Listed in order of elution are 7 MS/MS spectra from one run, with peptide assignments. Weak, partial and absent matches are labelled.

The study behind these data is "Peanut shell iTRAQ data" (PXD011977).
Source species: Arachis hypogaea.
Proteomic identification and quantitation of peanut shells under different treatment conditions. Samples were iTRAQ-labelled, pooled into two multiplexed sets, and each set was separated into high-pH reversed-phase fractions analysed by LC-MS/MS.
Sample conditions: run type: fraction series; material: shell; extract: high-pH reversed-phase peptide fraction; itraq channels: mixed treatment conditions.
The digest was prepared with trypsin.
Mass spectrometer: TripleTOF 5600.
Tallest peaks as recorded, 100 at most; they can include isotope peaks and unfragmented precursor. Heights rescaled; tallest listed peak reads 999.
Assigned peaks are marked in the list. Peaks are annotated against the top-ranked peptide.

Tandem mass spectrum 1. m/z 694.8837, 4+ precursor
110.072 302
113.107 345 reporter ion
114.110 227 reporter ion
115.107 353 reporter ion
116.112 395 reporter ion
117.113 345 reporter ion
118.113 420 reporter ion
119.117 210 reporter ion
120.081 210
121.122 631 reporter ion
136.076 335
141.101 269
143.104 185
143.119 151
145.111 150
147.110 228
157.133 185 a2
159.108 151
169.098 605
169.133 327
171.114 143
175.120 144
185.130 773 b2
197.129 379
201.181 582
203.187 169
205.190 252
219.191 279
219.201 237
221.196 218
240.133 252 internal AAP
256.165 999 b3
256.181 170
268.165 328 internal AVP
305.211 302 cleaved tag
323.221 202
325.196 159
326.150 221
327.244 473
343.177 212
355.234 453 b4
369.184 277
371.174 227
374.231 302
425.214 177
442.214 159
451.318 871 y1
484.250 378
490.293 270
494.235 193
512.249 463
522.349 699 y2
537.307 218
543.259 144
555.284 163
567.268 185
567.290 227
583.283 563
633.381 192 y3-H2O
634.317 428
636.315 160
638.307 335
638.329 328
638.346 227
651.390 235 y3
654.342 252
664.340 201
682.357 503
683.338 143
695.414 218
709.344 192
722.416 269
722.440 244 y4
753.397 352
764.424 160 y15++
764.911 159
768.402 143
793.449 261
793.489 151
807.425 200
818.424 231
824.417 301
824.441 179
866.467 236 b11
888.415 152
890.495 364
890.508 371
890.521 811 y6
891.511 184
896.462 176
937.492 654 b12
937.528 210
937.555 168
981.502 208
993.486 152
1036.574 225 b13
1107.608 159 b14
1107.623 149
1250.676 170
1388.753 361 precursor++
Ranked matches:
1) LAAVPSGGGGVAVAAAPVAGGGGAAPAAEAK(itraq8), 0.90
Matched intensity: 38%
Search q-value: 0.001
Protein's organism: Arachis hypogaea

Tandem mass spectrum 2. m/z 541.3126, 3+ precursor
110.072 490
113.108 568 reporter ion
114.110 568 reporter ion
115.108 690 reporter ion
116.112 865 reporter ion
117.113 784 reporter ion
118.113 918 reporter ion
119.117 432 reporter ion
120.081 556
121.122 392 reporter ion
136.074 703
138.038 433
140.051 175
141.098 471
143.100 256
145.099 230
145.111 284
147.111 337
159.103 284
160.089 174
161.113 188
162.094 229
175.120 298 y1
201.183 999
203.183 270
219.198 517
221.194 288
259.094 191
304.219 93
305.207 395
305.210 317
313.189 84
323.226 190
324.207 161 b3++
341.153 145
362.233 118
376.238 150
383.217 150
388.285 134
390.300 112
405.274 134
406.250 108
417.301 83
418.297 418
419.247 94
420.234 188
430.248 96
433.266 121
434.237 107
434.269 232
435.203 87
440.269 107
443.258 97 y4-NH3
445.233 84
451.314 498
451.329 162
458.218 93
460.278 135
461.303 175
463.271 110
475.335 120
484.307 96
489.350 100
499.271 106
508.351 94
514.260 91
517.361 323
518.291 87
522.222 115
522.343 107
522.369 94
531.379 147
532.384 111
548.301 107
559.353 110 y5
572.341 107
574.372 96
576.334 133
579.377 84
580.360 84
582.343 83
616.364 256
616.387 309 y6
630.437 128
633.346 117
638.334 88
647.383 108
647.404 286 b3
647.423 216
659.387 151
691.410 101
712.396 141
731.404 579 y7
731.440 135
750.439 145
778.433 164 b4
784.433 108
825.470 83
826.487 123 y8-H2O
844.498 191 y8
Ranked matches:
1) K(itraq8)VDMLDGVSVVR, 0.65

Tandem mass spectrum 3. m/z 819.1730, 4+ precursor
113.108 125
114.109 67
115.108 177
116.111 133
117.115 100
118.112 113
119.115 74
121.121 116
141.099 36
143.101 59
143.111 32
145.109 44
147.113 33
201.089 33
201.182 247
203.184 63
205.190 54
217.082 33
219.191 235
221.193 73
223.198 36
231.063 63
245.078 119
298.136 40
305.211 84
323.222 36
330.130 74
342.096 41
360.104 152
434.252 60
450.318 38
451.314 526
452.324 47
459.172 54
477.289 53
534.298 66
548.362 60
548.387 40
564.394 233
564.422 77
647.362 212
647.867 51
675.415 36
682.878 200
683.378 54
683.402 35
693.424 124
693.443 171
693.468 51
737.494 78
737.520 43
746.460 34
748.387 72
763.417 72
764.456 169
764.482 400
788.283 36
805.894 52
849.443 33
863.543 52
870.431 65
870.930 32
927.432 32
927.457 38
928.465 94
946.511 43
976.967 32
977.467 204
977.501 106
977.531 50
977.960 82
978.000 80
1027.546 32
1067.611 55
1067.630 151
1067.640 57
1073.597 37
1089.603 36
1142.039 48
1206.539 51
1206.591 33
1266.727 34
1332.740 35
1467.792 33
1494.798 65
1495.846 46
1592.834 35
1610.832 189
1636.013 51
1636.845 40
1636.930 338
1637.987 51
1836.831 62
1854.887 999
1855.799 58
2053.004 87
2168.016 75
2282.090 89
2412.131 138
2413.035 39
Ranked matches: none found

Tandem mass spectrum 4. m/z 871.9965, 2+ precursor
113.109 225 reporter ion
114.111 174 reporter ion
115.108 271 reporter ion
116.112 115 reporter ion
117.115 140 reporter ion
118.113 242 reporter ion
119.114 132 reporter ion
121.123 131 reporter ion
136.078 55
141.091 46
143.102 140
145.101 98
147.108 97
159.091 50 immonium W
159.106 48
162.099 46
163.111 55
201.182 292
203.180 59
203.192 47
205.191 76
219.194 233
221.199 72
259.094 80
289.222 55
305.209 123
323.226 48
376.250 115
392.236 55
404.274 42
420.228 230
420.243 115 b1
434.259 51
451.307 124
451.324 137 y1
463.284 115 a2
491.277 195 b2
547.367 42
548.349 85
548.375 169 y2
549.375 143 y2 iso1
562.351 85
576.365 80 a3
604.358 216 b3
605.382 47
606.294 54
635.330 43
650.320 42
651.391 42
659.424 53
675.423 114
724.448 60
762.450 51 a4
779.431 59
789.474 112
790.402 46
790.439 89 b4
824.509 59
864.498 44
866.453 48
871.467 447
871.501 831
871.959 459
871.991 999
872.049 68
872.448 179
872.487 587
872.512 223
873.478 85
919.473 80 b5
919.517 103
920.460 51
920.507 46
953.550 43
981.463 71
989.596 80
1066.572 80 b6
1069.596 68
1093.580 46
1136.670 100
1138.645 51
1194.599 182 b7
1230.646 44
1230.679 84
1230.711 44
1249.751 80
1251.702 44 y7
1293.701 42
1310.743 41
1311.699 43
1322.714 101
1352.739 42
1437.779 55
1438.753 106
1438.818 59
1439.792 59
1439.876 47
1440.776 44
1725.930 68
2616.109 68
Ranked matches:
1) (itraq8)-DALWEFQPK(itraq8) at M+1, 0.99
Matched intensity: 26%
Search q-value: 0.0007
Protein's organism: Arachis hypogaea

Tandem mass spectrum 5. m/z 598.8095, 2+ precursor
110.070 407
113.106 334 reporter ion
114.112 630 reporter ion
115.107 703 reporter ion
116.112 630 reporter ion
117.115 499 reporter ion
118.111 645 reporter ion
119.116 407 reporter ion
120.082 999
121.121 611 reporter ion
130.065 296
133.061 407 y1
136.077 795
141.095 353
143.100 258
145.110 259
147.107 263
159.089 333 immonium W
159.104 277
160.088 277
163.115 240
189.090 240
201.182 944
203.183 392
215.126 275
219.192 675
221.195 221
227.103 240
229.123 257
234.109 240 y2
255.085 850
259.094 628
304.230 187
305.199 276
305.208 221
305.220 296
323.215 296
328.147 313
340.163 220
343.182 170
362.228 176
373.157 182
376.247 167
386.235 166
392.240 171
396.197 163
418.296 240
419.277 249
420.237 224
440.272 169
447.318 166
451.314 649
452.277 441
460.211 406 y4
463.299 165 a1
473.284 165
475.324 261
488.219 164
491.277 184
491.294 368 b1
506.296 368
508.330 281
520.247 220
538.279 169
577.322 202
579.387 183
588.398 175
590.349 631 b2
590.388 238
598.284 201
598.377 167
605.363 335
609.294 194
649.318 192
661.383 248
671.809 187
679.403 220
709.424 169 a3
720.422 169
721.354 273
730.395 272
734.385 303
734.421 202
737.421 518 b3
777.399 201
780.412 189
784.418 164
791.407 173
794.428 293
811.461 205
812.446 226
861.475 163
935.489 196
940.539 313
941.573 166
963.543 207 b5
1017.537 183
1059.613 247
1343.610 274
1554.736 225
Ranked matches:
1) (itraq8)-WVFPETN, 0.25

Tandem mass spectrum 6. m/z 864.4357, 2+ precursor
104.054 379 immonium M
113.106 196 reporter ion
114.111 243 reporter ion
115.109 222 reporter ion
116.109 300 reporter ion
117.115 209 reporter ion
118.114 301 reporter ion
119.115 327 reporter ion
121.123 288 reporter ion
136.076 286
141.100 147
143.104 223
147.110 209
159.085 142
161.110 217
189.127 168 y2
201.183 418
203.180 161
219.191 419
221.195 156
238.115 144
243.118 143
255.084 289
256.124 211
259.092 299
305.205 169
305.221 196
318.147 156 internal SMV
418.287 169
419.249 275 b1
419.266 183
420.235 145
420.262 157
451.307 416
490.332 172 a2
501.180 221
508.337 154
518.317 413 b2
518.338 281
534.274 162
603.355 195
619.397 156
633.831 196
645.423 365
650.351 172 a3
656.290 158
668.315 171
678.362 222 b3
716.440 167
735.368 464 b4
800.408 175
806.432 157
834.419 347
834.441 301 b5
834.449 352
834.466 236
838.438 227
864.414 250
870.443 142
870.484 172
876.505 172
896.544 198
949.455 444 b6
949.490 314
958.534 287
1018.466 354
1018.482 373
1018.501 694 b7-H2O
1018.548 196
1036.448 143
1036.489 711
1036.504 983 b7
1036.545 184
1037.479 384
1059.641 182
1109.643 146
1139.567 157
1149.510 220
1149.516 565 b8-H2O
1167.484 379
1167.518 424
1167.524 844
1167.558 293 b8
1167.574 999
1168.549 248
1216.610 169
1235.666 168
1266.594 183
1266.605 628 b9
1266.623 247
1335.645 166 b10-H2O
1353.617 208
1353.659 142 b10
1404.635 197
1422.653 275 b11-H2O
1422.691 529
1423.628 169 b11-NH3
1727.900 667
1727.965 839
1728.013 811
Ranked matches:
1) (itraq8)-NVC(cam)GVDSMVSSVVA, 0.99
Matched intensity: 31%
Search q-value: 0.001
Protein's organism: Arachis hypogaea

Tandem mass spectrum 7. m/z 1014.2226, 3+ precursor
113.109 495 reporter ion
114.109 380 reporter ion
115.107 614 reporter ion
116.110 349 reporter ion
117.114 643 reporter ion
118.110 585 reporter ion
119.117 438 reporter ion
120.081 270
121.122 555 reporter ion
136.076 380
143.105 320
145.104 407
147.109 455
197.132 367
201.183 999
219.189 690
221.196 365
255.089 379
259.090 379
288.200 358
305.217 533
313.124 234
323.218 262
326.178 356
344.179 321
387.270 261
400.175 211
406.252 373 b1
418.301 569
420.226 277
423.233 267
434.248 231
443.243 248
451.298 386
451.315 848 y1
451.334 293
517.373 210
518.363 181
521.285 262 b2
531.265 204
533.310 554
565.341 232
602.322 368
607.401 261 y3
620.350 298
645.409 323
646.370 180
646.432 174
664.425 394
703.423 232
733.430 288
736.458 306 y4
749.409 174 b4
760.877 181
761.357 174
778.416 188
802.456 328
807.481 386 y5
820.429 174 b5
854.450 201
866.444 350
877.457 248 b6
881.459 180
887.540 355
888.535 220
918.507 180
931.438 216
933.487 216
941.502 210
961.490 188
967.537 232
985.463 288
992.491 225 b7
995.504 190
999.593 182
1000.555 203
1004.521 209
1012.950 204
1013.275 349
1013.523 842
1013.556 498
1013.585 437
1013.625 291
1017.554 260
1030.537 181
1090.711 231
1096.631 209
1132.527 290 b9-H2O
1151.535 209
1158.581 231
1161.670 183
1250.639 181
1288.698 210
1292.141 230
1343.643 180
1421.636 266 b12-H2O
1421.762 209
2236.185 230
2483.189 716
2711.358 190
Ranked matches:
1) (itraq8)-TN(deam)DLAGDGTTTSVVLAQGLIAEGVK(itraq8) at M+1, 0.75
2) (itraq8)-TN(deam)DLAGDGTTTSVVLAQ(deam)GLIAEGVK(itraq8), 0.05